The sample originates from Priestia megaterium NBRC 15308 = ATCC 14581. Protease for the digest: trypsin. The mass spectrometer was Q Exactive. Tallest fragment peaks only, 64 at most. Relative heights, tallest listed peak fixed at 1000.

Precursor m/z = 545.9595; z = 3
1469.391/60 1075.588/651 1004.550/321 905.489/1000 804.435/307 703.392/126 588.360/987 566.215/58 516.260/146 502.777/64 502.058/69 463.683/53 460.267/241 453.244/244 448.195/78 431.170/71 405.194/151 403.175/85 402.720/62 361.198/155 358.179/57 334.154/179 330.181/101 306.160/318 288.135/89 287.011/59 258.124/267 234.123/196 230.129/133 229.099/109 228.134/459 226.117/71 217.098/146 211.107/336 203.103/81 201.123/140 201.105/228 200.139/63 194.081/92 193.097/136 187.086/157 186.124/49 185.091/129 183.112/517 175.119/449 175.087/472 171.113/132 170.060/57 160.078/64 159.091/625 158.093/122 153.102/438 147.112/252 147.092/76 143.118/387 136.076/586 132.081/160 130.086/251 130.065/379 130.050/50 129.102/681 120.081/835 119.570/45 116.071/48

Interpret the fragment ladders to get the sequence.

With a charge of 3+, the precursor at m/z 545.9595 amounts to 1634.857 Da as a neutral molecule.

y series, reading in from the C-terminus, initial value water plus a proton (19.018):
y1 175.119: +156.101 = R
y2 361.198: +186.079 = W
y3 460.267: +99.069 = V
y4 588.360: +128.093 = K
y5 703.392: +115.032 = D
y6 804.435: +101.043 = T
y7 905.489: +101.054 = T
y8 1004.550: +99.061 = V
y9 1075.588: +71.038 = A
Mass difference, last y ion to MH+: 560.28 = residues left unassigned

These steps get as far as (560.28 Da)AVTTDKVWR, leaving the gaps open.

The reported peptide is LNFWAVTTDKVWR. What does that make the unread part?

560.28 Da is LNFW, whose residues add up to 560.275.
Calculated mass 1634.857 Da; observed 1634.857 Da.

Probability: 0.99
Interpreted peaks: 175.12 y1, 361.20 y2, 460.27 y3, 588.36 y4, 703.39 y5, 804.44 y6, 402.72 y6++, 905.49 y7, 453.24 y7++, 1004.55 y8, 502.78 y8++, 1075.59 y9, 228.13 b2, 158.09 y1-NH3, 211.11 b2-NH3, 358.18 b3-NH3, 200.14 a2, 143.12 int. AV-CO, 171.11 int. AV, 183.11 int. VT-H2O, 185.09 int. TT-H2O, 201.12 int. VT, 203.10 int. TT, 230.13 int. WA-CO, 258.12 int. WA, 306.16 int. FW-CO, 334.15 int. FW, 405.19 int. FWA, 448.20 int. NFW, 120.08 immonium F, 159.09 immonium W